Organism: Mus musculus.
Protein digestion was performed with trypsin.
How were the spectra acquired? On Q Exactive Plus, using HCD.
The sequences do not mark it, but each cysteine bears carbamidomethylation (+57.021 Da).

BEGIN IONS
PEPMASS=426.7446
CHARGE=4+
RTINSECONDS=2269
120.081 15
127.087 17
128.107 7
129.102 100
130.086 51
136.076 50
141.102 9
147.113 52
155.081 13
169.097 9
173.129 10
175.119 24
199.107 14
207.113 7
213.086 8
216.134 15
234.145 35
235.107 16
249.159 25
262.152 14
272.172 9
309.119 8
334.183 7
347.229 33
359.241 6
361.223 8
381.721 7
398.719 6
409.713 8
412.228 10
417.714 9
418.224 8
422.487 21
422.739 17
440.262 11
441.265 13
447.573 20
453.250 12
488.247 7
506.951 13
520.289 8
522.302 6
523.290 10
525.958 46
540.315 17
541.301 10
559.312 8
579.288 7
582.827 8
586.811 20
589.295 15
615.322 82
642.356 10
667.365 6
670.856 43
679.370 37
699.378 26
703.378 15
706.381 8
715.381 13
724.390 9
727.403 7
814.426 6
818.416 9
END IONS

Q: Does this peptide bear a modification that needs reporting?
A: The answer is no.

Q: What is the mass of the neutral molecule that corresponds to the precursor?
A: The neutral mass is 1702.949 Da, from (m/z − 1.00728) × 4.

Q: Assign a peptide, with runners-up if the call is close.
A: KGPTRPPRPGTPDLSK - very strong

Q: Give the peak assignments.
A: 147.113 = y1, 234.145 = y2, 347.229 = y3, 559.312 = y5, 814.426 = y8, 582.827 = y11^2, 506.951 = y14^3, 525.958 = y15^3, 679.370 = b13^2, 453.250 = b13^3, 129.102 = y1-H2O, 130.086 = y1-NH3, 216.134 = y2-H2O, 541.301 = y5-H2O, 169.097 = b2-NH3, 262.152 = b5-NH3^2, 670.856 = b13-NH3^2, 727.403 = b14-NH3^2, 422.487 = prec-NH3^4, 127.087 = int. GP-CO, 155.081 = int. GP, 199.107 = int. PT, 213.086 = int. PD, 412.228 = int. GPTR, 422.739 = prec-NH3^4 M+1

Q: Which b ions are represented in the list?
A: b13.

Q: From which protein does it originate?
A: WD repeat-containing protein 7 (Wdr7, Q920I9), residues 916 to 931.